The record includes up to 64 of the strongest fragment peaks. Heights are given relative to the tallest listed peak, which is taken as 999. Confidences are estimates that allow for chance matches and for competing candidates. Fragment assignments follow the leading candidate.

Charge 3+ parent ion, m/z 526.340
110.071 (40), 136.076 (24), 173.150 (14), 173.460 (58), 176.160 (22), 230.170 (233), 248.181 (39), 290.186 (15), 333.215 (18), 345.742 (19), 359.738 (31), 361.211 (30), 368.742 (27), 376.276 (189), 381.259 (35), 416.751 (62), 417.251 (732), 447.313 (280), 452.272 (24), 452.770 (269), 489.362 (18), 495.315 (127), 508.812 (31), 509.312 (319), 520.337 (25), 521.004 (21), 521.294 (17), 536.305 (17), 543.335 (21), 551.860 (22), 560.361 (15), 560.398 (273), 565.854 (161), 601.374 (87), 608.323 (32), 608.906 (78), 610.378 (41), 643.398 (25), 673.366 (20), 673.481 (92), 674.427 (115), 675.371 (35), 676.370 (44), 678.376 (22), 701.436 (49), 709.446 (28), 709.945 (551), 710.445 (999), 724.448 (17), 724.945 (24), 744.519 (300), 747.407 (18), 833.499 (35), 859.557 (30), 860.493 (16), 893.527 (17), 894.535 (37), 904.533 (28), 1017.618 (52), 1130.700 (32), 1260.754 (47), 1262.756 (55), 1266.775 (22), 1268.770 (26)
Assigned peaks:
whole tag 230.170
a1+ 333.215
b2++ 359.738
b1+ 361.211
y1+ 376.276
b3++ 417.251
y2+ 447.313
b4++ 452.770
b5++ 509.312
p-H2O+++ 520.337
y3+ 560.398
b6++ 565.854
b7++ 601.374
y7++ 608.906
y4+ 673.481
b2-NH3+ 701.436
y5+ 744.519
b3+ 833.499
b4+ 904.533
b5+ 1017.618
b6+ 1130.700
Putative peptide: [+229.1629]-MK[+229.1629]DAIIAK[+229.1629]
Match probability: 99%
Explained intensity: 53% | Cleavages seen: 7 of 7 | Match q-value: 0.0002 | Organism: Homo sapiens | Residues the ladder does not order: none

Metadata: Species: Homo sapiens. The sample: material: sperm from semen; clinical group: normal. Proteins were proteolysed with trypsin. The peptide ions were fragmented by HCD; the mass spectrometer was Orbitrap Fusion.